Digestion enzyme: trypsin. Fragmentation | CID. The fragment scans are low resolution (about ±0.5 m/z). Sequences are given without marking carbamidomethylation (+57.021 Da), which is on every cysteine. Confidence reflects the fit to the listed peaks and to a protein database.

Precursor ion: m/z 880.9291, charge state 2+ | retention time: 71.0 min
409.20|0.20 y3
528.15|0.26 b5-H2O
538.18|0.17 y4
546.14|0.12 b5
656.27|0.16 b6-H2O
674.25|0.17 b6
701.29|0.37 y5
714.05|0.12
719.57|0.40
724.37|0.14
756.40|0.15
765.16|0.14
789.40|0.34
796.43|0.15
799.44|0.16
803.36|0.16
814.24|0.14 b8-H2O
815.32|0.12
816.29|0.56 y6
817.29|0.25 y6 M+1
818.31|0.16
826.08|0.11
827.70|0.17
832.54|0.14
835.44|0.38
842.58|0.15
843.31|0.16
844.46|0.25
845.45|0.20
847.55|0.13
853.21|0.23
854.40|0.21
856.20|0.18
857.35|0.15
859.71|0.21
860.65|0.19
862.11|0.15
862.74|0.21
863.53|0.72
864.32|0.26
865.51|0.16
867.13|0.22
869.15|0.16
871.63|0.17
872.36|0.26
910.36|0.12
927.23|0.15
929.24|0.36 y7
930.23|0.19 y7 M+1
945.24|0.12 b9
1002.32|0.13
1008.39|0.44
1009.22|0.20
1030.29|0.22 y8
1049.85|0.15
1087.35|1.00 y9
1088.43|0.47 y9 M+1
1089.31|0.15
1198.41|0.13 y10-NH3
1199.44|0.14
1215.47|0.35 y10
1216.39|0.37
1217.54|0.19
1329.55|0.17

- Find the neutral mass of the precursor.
  1759.844 Da. Working: subtract the proton mass 1.00728 from the m/z, then multiply by 2.

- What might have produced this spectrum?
  TMSLLQGTLDYESFR
Assignment confidence: firm